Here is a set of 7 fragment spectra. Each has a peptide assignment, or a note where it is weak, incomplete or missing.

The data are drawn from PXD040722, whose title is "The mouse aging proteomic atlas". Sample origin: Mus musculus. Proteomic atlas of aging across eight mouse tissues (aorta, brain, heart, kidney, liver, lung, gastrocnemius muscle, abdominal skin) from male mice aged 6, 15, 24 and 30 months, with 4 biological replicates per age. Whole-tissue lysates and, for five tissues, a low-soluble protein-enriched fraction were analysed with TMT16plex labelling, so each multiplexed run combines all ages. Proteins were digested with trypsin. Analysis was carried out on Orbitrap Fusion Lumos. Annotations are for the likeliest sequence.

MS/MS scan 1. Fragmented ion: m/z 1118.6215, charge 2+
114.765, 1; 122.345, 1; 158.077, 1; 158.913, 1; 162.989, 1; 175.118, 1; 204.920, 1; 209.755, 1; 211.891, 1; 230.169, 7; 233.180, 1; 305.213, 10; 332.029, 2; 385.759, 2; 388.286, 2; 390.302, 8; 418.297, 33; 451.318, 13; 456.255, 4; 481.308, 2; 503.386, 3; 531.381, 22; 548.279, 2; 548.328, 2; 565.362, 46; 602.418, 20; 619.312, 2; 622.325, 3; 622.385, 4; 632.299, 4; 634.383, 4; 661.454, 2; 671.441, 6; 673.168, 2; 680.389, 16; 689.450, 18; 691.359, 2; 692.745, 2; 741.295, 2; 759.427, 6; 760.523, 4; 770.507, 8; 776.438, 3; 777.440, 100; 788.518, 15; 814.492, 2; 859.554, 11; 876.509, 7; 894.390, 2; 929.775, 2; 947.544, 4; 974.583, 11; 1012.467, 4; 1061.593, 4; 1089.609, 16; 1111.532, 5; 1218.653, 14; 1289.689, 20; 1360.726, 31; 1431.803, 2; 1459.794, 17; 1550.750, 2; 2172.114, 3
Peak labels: 451.318 -> y(1)+ +K[+304.2071], 565.362 -> y(2)+ +N, 680.389 -> y(3)+ +N[+0.9840], 777.440 -> y(4)+ +P, 876.509 -> y(5)+ +V, 947.544 -> y(6)+ +A, 418.297 -> b(1)+ +[+304.2071]-L, 531.381 -> b(2)+ +I, 602.418 -> b(3)+ +A, 689.450 -> b(4)+ +S, 788.518 -> b(5)+ +V, 859.554 -> b(6)+ +A, 974.583 -> b(7)+ +D, 1089.609 -> b(8)+ +D, 1218.653 -> b(9)+ +E, 1289.689 -> b(10)+ +A, 1360.726 -> b(11)+ +A, 1459.794 -> b(12)+ +V, 759.427 -> y(4)-H2O+, 671.441 -> b(4)-H2O+, 770.507 -> b(5)-H2O+, 390.302 -> a(1)+, 503.386 -> a(2)+, 661.454 -> a(4)+, 760.523 -> a(5)+, 1431.803 -> a(12)+, 305.213 -> whole tag
Peptide call: [+304.2071]-LIASVADDEAAVPN[+0.9840]NK[+304.2071] - near certain
Monoisotopic mass: 2235.2244 Da
Error: +1.8 ppm
From protein: L-lactate dehydrogenase B chain (Ldhb, P16125)
Position in protein: 8-23

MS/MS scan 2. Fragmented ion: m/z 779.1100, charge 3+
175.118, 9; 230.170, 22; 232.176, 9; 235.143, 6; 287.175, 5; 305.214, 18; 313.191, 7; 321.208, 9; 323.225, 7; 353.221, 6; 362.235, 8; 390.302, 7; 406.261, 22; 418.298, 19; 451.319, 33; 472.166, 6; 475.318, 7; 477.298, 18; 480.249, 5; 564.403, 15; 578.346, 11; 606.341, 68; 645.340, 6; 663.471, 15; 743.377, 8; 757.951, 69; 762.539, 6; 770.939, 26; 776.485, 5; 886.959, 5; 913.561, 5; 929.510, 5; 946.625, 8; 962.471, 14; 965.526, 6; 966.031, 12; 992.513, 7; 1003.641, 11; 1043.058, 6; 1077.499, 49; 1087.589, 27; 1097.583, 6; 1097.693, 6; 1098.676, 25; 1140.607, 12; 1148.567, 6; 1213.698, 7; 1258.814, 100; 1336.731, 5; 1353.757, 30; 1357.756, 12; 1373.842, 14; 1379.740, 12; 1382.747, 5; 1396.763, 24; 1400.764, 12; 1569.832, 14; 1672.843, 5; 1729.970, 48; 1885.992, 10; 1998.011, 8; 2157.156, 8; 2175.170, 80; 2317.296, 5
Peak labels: 451.319 -> y(1)+ +K[+304.2071], 564.403 -> y(2)+ +L, 663.471 -> y(3)+ +V, 762.539 -> y(4)+ +V, 946.625 -> y(6)+ +PS, 1003.641 -> y(7)+ +G, 1258.814 -> y(9)+ +VR, 1373.842 -> y(10)+ +D, 1729.970 -> y(14)+, 965.526 -> y(16)++ +AE, 406.261 -> b(1)+ +[+304.2071]-T, 477.298 -> b(2)+ +A, 606.341 -> b(3)+ +E, 962.471 -> b(7)+, 1077.499 -> b(8)+ +D, 1672.843 -> b(14)+, 578.346 -> a(3)+, 472.166 -> PSGDD internal, 305.214 -> whole tag, 966.031 -> y(16)++ isotope
Peptide call: [+304.2071]-TAEPSGDDVRGPSVVLK[+304.2071] - near certain
Monoisotopic mass: 2334.3040 Da
Error: +1.8 ppm
From protein: Collagen alpha-3(VI) chain (Col6a3, E9PWQ3)
Position in protein: 1137-1153
Termini: one end was not made by the enzyme

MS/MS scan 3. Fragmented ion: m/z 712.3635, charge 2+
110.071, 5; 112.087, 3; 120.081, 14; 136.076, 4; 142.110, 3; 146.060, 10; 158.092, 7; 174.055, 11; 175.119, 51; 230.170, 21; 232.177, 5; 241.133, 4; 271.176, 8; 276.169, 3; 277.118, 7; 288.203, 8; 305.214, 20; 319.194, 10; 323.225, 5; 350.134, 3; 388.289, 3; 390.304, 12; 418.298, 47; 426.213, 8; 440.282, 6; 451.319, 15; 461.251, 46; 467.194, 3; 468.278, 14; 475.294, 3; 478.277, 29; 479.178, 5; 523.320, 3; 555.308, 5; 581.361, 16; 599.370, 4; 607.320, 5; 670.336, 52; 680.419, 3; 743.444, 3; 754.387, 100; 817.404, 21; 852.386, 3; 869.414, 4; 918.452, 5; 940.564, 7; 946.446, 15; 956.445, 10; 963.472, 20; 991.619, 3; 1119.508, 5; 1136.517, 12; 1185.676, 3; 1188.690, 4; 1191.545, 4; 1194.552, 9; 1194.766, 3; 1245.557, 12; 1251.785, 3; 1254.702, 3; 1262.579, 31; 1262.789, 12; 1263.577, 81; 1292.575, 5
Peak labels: 175.119 -> y(1)+ +R, 288.203 -> y(2)+ +L, 478.277 -> y(3)+ +W[+3.9949], 607.320 -> y(4)+ +E, 754.387 -> y(5)+ +F, 869.414 -> y(6)+ +D, 956.445 -> y(7)+ +S, 468.278 -> b(1)+ +[+304.2071]-Y, 555.308 -> b(2)+ +S, 670.336 -> b(3)+ +D, 817.404 -> b(4)+ +F, 946.446 -> b(5)+ +E, 1136.517 -> b(6)+ +W[+3.9949], 158.092 -> y(1)-NH3+, 271.176 -> y(2)-NH3+, 461.251 -> y(3)-NH3+, 852.386 -> y(6)-NH3+, 440.282 -> a(1)+, 918.452 -> a(5)+, 277.118 -> FE internal, 350.134 -> SDF internal, 467.194 -> FEW[+3.9949] internal, 479.178 -> SDFE internal, 112.087 -> imm(R-NH3), 120.081 -> imm(F), 136.076 -> imm(Y), 305.214 -> whole tag
Peptide call: [+304.2071]-YSDFEW[+3.9949]LR - very likely
Monoisotopic mass: 1422.7104 Da
Error: +1.4 ppm
From protein: Sorting nexin-3 (Snx3, O70492)
Position in protein: 71-78

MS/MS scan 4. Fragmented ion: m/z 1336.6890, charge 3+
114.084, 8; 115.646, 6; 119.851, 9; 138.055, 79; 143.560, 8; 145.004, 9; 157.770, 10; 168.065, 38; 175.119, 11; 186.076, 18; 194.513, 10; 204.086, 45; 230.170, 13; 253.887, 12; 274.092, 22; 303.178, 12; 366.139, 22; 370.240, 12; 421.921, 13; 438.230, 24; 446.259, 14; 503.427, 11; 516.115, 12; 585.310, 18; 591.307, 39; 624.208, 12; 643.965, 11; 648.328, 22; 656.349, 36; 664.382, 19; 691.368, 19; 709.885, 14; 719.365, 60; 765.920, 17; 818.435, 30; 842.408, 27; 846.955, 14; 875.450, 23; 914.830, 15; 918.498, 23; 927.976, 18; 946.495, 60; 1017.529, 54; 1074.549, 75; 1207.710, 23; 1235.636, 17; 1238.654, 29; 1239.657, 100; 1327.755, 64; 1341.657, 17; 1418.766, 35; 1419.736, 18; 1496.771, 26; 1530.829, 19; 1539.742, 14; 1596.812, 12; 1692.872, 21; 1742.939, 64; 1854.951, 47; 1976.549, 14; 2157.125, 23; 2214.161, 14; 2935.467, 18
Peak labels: none made
Peptide call: unknown

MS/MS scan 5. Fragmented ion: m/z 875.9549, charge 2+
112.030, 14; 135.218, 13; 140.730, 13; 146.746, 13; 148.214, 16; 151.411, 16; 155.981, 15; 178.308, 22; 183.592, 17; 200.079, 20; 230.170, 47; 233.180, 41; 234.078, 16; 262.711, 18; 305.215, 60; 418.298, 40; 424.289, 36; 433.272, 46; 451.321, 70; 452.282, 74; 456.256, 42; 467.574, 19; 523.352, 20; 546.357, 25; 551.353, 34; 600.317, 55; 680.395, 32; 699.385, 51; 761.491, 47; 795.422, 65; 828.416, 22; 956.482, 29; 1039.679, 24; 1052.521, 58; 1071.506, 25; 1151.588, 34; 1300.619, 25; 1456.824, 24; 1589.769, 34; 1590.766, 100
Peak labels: 451.321 -> y(1)+ +K[+304.2071], 600.317 -> y(2)+ +C[+45.9877], 699.385 -> y(3)+ +V, 956.482 -> y(5)+ +QE, 1071.506 -> y(6)+ +D, 452.282 -> b(1)+ +[+304.2071]-F, 551.353 -> b(2)+ +V, 680.395 -> b(3)+ +E, 795.422 -> b(4)+ +D, 1052.521 -> b(6)+ +QE, 1151.588 -> b(7)+ +V, 424.289 -> a(1)+, 523.352 -> a(2)+, 305.215 -> whole tag
Peptide call: [+304.2071]-FVEDQEVC[+45.9877]K[+304.2071] - very likely
From protein: Albumin (Alb, P07724)
Position in protein: 333-341

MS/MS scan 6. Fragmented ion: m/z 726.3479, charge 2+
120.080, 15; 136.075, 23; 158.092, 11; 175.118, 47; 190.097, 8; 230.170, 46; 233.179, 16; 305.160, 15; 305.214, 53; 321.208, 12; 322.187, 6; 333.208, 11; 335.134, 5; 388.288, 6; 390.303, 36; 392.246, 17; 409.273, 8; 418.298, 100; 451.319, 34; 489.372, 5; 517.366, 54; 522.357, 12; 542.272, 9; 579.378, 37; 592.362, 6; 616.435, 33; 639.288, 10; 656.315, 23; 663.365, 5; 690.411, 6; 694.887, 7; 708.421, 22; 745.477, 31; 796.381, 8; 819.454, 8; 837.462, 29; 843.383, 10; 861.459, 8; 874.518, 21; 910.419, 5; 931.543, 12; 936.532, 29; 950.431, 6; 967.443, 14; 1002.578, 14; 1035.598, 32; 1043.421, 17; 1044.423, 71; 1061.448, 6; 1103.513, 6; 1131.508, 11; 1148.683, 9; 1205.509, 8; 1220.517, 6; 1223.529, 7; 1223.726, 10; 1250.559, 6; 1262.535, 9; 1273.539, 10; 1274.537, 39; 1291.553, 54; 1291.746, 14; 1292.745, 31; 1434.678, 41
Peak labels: 175.118 -> y(1)+ +R, 322.187 -> y(2)+ +F, 542.272 -> y(4)+ +GY, 656.315 -> y(5)+ +N, 392.246 -> b(1)+ +[+304.2071]-S, 796.381 -> b(4)+ +W[+31.9898]GE, 910.419 -> b(5)+ +N, 967.443 -> b(6)+ +G, 158.092 -> y(1)-NH3+, 305.160 -> y(2)-NH3+, 639.288 -> y(5)-NH3+, 1043.421 -> y(8)-NH3+, 120.080 -> imm(F), 136.075 -> imm(Y), 305.214 -> whole tag
Peptide call: [+304.2071]-SW[+31.9898]GENGYFR - very likely
Monoisotopic mass: 1450.6802 Da
Error: +0.7 ppm
From protein: Tubulointerstitial nephritis antigen-like (Tinag, Q9WUR0)
Position in protein: 440-448

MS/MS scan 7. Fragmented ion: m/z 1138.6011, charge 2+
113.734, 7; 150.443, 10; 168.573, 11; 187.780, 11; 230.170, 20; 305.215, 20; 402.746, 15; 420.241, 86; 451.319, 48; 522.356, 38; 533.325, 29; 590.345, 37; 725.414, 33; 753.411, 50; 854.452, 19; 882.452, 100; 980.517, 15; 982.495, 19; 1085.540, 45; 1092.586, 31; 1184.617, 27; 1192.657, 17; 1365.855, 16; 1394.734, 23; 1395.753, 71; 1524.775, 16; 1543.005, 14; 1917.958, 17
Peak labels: 451.319 -> y(1)+ +K[+304.2071], 522.356 -> y(2)+ +A, 1085.540 -> y(6)+, 1184.617 -> y(7)+ +V, 1394.734 -> y(9)+ +PL, 420.241 -> b(1)+ +[+304.2071]-D, 533.325 -> b(2)+ +L, 590.345 -> b(3)+ +G, 753.411 -> b(4)+ +Y, 882.452 -> b(5)+ +E, 1092.586 -> b(7)+ +PL, 725.414 -> a(4)+, 854.452 -> a(5)+, 305.215 -> whole tag
Peptide call: [+304.2071]-DLGYEPLVSW[+31.9898]EEAK[+304.2071] - very likely
Monoisotopic mass: 2275.1869 Da
Error: +0.3 ppm